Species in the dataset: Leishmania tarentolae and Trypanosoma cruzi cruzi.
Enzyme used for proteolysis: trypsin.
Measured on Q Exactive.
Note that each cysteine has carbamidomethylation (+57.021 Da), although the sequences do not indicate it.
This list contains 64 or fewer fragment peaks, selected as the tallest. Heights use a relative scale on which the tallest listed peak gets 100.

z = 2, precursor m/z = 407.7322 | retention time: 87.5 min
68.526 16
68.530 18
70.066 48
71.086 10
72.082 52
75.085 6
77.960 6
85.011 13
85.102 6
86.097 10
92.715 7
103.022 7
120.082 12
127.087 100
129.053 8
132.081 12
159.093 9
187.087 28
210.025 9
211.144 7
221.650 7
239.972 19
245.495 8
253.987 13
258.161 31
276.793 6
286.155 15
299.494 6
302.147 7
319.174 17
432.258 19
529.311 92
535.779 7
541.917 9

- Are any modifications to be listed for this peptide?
  No, nothing to report.

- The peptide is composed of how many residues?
  Its length is 7 residues.

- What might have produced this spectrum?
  {"VWPLGSR": "fairly high"}

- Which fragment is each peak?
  [(529.311, "y5"), (72.082, "imm. V"), (70.066, "imm. P"), (258.161, "a2"), (432.258, "y4"), (319.174, "y3"), (286.155, "b2"), (86.097, "imm. L/I"), (159.093, "imm. W"), (302.147, "y3-NH3"), (211.144, "internal PL")]

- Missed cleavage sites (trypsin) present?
  No missed cleavages.